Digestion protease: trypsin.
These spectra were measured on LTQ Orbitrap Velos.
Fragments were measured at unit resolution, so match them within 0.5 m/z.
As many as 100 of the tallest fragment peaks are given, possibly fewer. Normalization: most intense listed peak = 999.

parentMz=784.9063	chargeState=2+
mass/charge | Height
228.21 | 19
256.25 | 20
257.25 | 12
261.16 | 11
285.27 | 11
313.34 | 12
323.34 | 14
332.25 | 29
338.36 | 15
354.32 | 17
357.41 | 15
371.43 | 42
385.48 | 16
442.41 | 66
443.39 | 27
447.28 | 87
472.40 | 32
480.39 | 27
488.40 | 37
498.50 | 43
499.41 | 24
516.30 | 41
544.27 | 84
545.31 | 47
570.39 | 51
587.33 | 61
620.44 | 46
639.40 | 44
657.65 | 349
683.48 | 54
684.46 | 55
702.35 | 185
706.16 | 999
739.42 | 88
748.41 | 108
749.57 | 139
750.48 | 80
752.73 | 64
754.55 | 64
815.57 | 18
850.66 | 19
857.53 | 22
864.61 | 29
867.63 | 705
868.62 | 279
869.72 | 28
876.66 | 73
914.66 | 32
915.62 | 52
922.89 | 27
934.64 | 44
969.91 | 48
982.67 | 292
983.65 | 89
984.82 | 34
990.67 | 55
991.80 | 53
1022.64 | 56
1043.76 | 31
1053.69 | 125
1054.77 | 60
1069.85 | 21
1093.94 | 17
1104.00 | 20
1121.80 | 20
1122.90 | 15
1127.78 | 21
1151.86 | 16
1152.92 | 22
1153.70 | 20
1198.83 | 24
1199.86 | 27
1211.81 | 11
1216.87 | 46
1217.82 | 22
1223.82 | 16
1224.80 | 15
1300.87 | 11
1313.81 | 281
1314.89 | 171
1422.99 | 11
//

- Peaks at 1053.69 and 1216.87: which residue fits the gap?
  A difference of 163.18 is observed; it matches tyrosine (Y), residue mass 163.06.

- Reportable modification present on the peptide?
  Affirmative: carbamidomethylation on the N-terminus.

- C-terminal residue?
  Arginine (R).

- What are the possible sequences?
  1) (+57.02)-TPPYADPSLQAPVR, probability 85%

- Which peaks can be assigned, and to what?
  371.43 → y3
442.41 → y4
683.48 → y6
867.63 → y8
982.67 → y9
1053.69 → y10
1216.87 → y11
1313.81 → y12
657.65 → y12++
706.16 → y13++
516.30 → b4
587.33 → b5
702.35 → b6
1127.78 → b10
684.46 → b6-H2O
228.21 → a2
488.40 → a4
443.39 → y4 isotope
868.62 → y8 isotope
983.65 → y9 isotope
1054.77 → y10 isotope
1217.82 → y11 isotope
1314.89 → y12 isotope

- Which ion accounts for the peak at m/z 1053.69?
  You are looking at y10 at m/z 1053.69, which corresponds to the last 10 residues (ADPSLQAPVR), charge 1+.

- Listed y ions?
  y3, y4, y6, y8, y9, y10, y11, y12 and y13.